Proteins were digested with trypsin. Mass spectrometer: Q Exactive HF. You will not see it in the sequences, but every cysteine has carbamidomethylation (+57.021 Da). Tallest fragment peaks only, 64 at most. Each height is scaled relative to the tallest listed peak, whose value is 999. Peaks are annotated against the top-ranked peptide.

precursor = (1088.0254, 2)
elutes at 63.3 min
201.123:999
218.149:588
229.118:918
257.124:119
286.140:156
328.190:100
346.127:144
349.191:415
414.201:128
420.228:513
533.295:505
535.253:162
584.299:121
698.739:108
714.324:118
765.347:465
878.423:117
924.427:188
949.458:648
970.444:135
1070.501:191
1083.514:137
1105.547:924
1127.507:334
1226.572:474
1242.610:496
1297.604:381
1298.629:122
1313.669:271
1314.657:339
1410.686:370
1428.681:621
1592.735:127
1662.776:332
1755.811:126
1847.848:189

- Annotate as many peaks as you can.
  218.149 (y2 +AK); 349.191 (y3 +M); 420.228 (y4 +A); 765.347 (y7 +TDE); 878.423 (y8 +I); 949.458 (y9 +A); 1105.547 (y11 +GV); 1242.610 (y12 +H); 1313.669 (y13 +A); 1428.681 (y14 +D); 1662.776 (y16 +AY); 1847.848 (y19 +GGA); 924.427 (y19++); 229.118 (b2 +DL); 328.190 (b3 +V); 584.299 (b7); 1070.501 (b11); 1127.507 (b12 +G); 1226.572 (b13 +V); 1297.604 (b14 +A); 1410.686 (b15 +I); 1755.811 (b18 +TDE); 970.444 (b20-H2O++); 201.123 (a2); 257.124 (int(GGAA))

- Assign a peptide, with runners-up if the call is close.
  - DLVGGAAYDAHGVAITDEAMAK (95%)

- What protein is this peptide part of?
  3-isopropylmalate dehydrogenase (leuB, A0A1I7NSU4, Hyphomicrobium facile), residues 43 to 64.

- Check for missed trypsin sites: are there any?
  It has none.

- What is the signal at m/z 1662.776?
  At m/z 1662.776 the ion is y16, which denotes the last 16 residues (AYDAHGVAITDEAMAK), charge 1+.

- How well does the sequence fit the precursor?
  The calculated m/z equals 1088.0230; accordingly, the error equals +2.2 ppm.